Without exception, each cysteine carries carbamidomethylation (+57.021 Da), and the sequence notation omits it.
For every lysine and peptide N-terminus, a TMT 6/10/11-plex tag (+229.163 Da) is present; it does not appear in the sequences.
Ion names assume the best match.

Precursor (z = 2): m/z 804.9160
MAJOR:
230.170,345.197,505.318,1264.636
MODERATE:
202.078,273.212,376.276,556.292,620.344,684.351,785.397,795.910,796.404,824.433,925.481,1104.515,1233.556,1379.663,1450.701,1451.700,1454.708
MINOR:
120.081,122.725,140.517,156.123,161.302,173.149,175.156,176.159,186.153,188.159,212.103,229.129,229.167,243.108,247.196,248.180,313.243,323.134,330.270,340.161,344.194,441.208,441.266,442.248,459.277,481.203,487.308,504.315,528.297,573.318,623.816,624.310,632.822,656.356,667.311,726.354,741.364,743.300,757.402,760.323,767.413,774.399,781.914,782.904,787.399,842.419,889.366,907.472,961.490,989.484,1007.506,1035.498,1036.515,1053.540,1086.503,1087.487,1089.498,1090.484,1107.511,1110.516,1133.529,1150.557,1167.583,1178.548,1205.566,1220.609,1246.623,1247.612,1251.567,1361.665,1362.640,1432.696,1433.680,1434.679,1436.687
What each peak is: 376.276 [y1+ +K], 505.318 [y2+ +E], 620.344 [y3+ +D], 767.413 [y4+ +F], 824.433 [y5+ +G], 925.481 [y6+ +T], 1053.540 [y7+ +Q], 1167.583 [y8+ +N], 1264.636 [y9+ +P], 632.822 [y9++], 345.197 [b1+ +D], 442.248 [b2+ +P], 556.292 [b3+ +N], 684.351 [b4+ +Q], 785.397 [b5+ +T], 842.419 [b6+ +G], 989.484 [b7+ +F], 1104.515 [b8+ +D], 1233.556 [b9+ +E], 487.308 [y2-H2O+], 907.472 [y6-H2O+], 1036.515 [y7-NH3+], 1150.557 [y8-NH3+], 1246.623 [y9-H2O+], 1247.612 [y9-NH3+], 623.816 [y9-H2O++], 624.310 [y9-NH3++], 1086.503 [b8-H2O+], 1087.487 [b8-NH3+], 528.297 [a3+], 656.356 [a4+], 757.402 [a5+], 961.490 [a7+], 1205.566 [a9+], 795.910 [prec-H2O++], 796.404 [prec-NH3++], 212.103 [int(PN)], 243.108 [int(NQ)], 340.161 [int(PNQ)], 441.208 [int(PNQT)], 120.081 [immonium F], 230.170 [whole tag]
Sequences that fit:
* DPNQTGFDEK: 0.99
Modifications: only the fixed ones; Elemental formula: C64[13C]8H111N15[15N]2O24; Mass error: -1.4 ppm; Explained intensity: 74%; Bonds covered: 9 of 9; Protein: Peptidase M61 (EU348_15740, A0A411DQB2); Location: 500-509; Neutral mass: 1607.817 Da; Order not fixed by the main ion series: none

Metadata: Sample from Chryseobacterium sp. P567. Sample details: strain: WX1; material: cells; time: 24 h; medium: doxycycline degradation medium. The protein sample was treated with trypsin for digestion. The measurements used Orbitrap Exploris 480 as the mass spectrometer and HCD for fragmentation.